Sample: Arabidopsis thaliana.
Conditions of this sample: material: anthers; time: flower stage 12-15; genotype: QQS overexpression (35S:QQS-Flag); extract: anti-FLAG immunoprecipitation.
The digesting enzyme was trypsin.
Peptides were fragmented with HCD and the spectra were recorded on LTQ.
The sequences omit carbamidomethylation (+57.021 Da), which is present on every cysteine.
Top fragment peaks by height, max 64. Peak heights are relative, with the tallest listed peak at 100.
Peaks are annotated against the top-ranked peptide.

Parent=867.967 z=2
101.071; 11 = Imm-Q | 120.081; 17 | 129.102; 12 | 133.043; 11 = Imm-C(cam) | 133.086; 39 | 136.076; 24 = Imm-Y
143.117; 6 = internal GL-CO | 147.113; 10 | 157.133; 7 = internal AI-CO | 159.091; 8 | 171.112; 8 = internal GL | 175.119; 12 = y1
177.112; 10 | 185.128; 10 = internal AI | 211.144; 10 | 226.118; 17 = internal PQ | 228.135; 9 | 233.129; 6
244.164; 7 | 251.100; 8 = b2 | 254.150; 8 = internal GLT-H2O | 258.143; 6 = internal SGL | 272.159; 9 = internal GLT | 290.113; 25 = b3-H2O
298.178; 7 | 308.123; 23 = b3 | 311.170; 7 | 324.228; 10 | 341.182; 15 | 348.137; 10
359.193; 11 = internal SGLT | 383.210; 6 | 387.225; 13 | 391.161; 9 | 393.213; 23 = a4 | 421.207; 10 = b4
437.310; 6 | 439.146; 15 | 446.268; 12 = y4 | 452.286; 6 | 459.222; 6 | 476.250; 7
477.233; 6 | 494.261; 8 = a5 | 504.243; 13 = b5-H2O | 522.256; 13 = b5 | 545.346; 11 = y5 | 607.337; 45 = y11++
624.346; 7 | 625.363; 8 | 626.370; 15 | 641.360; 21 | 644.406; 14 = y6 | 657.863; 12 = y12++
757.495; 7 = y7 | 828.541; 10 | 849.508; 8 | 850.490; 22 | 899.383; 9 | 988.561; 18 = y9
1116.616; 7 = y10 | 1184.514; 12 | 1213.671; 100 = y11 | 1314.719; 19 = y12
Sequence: YSGLTPQCAIVVATVR (confident)
Mods: only the fixed ones
Share of listed intensity explained: 58%
Bonds covered: 11 of 15
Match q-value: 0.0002
Neutral mass: 1733.919 Da